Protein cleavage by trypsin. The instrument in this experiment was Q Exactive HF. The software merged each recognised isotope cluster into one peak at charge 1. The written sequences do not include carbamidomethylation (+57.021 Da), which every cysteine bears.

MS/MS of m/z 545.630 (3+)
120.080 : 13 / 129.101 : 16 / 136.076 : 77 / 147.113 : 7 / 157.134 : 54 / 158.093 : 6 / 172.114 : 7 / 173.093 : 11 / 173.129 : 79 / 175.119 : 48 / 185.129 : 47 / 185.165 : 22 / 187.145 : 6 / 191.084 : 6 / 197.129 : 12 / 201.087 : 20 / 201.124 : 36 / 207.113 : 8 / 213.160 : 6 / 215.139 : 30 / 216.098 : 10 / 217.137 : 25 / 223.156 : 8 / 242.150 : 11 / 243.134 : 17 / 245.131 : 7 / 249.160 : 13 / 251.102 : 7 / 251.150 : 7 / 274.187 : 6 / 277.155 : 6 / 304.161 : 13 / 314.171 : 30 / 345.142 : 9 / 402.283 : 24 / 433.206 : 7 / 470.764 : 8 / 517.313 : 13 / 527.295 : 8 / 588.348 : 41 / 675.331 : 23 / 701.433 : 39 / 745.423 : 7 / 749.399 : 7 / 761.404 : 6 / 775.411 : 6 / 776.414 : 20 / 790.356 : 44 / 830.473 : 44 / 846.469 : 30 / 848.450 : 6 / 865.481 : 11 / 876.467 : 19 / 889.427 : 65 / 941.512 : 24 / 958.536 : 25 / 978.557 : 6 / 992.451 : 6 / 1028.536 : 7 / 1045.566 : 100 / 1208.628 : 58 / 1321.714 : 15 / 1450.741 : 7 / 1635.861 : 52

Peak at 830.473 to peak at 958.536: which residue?
Observed difference: 128.063. Matching residue: glutamine (Q). Residue mass: 128.059.

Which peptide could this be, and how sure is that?
LAELYSQELADKVR (99%)

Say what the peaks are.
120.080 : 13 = unknown / 129.101 : 16 = unknown / 136.076 : 77 = Y immonium / 147.113 : 7 = unknown / 157.134 : 54 = a2 / 158.093 : 6 = y1-NH3 / 172.114 : 7 = unknown / 173.093 : 11 = AE-CO internal / 173.129 : 79 = unknown / 175.119 : 48 = y1 / 185.129 : 47 = b2 / 185.165 : 22 = unknown / 187.145 : 6 = unknown / 191.084 : 6 = unknown / 197.129 : 12 = unknown / 201.087 : 20 = AE internal / 201.124 : 36 = unknown / 207.113 : 8 = unknown / 213.160 : 6 = unknown / 215.139 : 30 = EL-CO internal / 216.098 : 10 = SQ internal / 217.137 : 25 = unknown / 223.156 : 8 = unknown / 242.150 : 11 = unknown / 243.134 : 17 = EL internal / 245.131 : 7 = unknown / 249.160 : 13 = LY-CO internal / 251.102 : 7 = YS internal / 251.150 : 7 = unknown / 274.187 : 6 = y2 / 277.155 : 6 = LY internal / 304.161 : 13 = unknown / 314.171 : 30 = b3 / 345.142 : 9 = SQE internal / 402.283 : 24 = y3 / 433.206 : 7 = unknown / 470.764 : 8 = y8-H2O++ / 517.313 : 13 = y4 / 527.295 : 8 = unknown / 588.348 : 41 = y5 / 675.331 : 23 = unknown / 701.433 : 39 = y6 / 745.423 : 7 = unknown / 749.399 : 7 = unknown / 761.404 : 6 = y13++ / 775.411 : 6 = unknown / 776.414 : 20 = unknown / 790.356 : 44 = unknown / 830.473 : 44 = y7 / 846.469 : 30 = unknown / 848.450 : 6 = unknown / 865.481 : 11 = unknown / 876.467 : 19 = unknown / 889.427 : 65 = unknown / 941.512 : 24 = y8-NH3 / 958.536 : 25 = y8 / 978.557 : 6 = unknown / 992.451 : 6 = unknown / 1028.536 : 7 = y9-NH3 / 1045.566 : 100 = y9 / 1208.628 : 58 = y10 / 1321.714 : 15 = y11 / 1450.741 : 7 = unknown / 1635.861 : 52 = unknown

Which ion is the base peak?
The annotation at m/z 1045.566 is y9, which stands for the last 9 residues (SQELADKVR), charge 1+.